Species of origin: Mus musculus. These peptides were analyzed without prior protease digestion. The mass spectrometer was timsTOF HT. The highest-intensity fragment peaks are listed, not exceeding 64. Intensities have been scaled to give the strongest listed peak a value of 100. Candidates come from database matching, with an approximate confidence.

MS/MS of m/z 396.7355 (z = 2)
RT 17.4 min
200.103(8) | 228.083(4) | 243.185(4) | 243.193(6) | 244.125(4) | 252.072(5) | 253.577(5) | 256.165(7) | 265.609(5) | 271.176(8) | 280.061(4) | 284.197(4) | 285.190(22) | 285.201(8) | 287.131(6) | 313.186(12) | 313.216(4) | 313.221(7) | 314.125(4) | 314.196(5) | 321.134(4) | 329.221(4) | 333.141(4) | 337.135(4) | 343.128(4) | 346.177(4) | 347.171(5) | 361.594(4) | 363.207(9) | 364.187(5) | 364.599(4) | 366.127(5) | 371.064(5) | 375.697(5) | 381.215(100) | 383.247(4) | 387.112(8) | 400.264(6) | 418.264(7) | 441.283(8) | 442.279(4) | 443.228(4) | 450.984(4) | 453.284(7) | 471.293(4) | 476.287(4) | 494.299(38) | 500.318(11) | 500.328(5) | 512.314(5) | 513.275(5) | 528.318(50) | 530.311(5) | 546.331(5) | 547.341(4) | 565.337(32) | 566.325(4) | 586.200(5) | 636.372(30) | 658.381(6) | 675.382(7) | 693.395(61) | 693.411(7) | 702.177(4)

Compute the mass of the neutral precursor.
With 1.00728 as the proton mass, (m/z − 1.00728) × 2 = 791.456 Da.

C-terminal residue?
It is phenylalanine (F).

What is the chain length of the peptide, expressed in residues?
Number of residues: 8.

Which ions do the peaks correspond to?
int GAA	200.103
int AAI	256.165
int GAAI	313.186
b7++	314.196
int IKS	329.221
y3-H2O	363.207
y3-NH3	364.187
y3	381.215
y4-H2O	476.287
y4	494.299
y5	565.337
y6	636.372
y7-H2O	675.382
y7	693.395

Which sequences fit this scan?
VGAAIKSF [secure]

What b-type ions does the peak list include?
b7.